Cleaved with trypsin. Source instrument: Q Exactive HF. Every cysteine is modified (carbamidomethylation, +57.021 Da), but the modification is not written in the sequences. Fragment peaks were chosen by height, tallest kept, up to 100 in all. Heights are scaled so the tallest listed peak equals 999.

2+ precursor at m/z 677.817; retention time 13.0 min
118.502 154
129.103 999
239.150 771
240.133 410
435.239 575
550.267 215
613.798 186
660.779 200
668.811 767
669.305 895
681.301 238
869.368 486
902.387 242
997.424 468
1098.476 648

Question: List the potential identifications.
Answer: QKTGAGMMDCKK (0.99)

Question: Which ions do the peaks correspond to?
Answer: 129.103 -> y1-H2O, 239.150 -> b2-H2O, 240.133 -> b2-NH3, 435.239 -> y3, 550.267 -> y4, 613.798 -> y11^2, 668.811 -> precursor-H2O^2, 669.305 -> precursor-NH3^2, 681.301 -> y5, 869.368 -> y7, 902.387 -> b9-H2O, 997.424 -> y9, 1098.476 -> y10

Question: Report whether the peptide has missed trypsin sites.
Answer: After K2 and K11; 2 in total.

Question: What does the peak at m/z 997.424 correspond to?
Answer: m/z 997.424: y9, the last 9 residues (GAGMMDCKK), charge 1+.

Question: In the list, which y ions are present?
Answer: y3, y4, y5, y7, y9, y10 and y11.

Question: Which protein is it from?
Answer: Elongation factor Ts (tsf, A0ABM5LWE4), residues 13 to 24.